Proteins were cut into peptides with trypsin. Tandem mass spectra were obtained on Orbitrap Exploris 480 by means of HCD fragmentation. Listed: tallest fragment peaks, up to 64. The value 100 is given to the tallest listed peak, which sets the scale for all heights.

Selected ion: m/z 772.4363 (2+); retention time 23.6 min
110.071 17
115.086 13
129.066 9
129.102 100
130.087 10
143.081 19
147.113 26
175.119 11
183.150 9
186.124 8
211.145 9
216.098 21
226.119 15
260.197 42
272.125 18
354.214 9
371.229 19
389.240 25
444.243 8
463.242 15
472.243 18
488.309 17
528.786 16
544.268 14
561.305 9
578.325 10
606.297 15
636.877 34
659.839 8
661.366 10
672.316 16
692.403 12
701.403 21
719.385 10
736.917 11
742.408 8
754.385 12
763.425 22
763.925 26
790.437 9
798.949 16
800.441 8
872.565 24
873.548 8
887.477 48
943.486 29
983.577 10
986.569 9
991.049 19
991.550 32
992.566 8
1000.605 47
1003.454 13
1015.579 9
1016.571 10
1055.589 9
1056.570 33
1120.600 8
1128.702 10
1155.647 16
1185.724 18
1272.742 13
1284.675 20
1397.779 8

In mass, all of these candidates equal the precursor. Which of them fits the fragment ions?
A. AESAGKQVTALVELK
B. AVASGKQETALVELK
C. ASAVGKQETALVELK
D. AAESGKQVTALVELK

Option D. Match counts for b and y ions: 17 for A, 13 for B, 13 for C and 22 for D.

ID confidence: 0.99
Peak assignments: {"y1-H2O": 129.10, "y9": 1000.61, "y2": 260.20, "y12^2": 636.88, "b11": 1056.57, "b10": 943.49, "prec-NH3^2": 763.93, "y1": 147.11, "y3": 389.24, "prec-H2O^2": 763.43, "y13^2": 701.40, "b13": 1284.68, "y3-H2O": 371.23, "b2": 143.08, "y11": 1185.72, "b10^2": 472.24, "b3": 272.13, "y4": 488.31, "b12": 1155.65, "b11^2": 528.79, "b10-H2O^2": 463.24, "b6": 544.27, "y12": 1272.74, "a2": 115.09, "y13-H2O^2": 692.40, "y14^2": 736.92, "b12^2": 578.33, "y9-NH3": 983.58, "y1-NH3": 130.09, "y10": 1128.70, "b14": 1397.78, "GK internal": 186.12}